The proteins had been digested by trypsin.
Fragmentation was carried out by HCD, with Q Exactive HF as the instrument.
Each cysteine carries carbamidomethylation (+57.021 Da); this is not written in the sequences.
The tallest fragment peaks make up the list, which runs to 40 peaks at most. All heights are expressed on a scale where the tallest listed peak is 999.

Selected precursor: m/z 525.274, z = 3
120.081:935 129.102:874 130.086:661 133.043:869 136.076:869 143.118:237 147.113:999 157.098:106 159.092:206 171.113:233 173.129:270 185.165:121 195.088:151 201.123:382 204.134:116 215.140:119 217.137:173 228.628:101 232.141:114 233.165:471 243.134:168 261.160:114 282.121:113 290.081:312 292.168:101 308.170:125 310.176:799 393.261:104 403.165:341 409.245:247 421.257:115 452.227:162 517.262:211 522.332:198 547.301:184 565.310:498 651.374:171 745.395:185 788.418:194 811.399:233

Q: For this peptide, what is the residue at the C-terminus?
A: K, lysine.

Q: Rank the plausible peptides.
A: LGIHGSPTCELVYK 99%

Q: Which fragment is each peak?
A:
ion	m/z
y1	147.113
y2	310.176
y3	409.245
y4	522.332
y5	651.374
y6	811.399
b2	171.113
b4	421.257
b6	565.310
y1-H2O	129.102
y1-NH3	130.086
y2-H2O	292.168
b6-H2O	547.301
b8-H2O	745.395
a2	143.118
a4	393.261
internal HG	195.088
internal EL-CO	215.140
internal EL	243.134
internal HGS	282.121
internal CE	290.081
internal GIH	308.170
internal CEL	403.165
immonium C(cam)	133.043
immonium Y	136.076

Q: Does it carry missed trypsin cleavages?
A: No site was missed.

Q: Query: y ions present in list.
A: y1, y2, y3, y4, y5 and y6.

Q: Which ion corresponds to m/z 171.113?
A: The peak at m/z 171.113 comes from b2, that is, the first 2 residues (LG), charge 1+.